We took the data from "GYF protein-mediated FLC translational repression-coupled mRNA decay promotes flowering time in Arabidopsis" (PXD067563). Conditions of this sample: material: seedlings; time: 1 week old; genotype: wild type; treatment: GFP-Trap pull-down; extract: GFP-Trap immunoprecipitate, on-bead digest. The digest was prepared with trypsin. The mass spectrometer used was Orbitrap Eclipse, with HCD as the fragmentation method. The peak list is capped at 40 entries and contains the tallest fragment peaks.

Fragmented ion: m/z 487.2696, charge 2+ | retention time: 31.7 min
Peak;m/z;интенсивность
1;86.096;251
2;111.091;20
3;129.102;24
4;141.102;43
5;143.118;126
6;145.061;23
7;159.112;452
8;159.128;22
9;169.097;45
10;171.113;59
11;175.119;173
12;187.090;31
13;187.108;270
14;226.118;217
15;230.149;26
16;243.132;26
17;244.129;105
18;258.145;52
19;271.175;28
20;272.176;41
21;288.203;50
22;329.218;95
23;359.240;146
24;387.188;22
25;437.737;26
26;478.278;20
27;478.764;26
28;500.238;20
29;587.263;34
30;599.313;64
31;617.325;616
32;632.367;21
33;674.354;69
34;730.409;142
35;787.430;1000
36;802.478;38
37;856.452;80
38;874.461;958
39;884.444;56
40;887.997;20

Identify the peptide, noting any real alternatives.
VSGLEEAIR (confidence 99%)

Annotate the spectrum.
175.119 y1, 288.203 y2, 359.240 y3, 617.325 y5, 730.409 y6, 787.430 y7, 874.461 y8, 437.737 y8²⁺, 187.108 b2, 244.129 b3, 271.175 y2-NH3, 599.313 y5-H2O, 856.452 y8-H2O, 169.097 b2-H2O, 226.118 b3-H2O, 159.112 a2, 143.118 int GL-CO, 145.061 int SG, 171.113 int GL, 243.132 int LE, 258.145 int SGL, 387.188 int SGLE, 86.096 Imm-L/I

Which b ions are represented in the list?
b2 and b3.

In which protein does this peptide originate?
Methionine aminopeptidase 1B, chloroplastic (MAP1B, Q9FV52), residues 64 to 72 (other genes whose proteins hold it: 5).

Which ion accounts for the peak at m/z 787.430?
m/z 787.430: y7, the last 7 residues (GLEEAIR), charge 1+.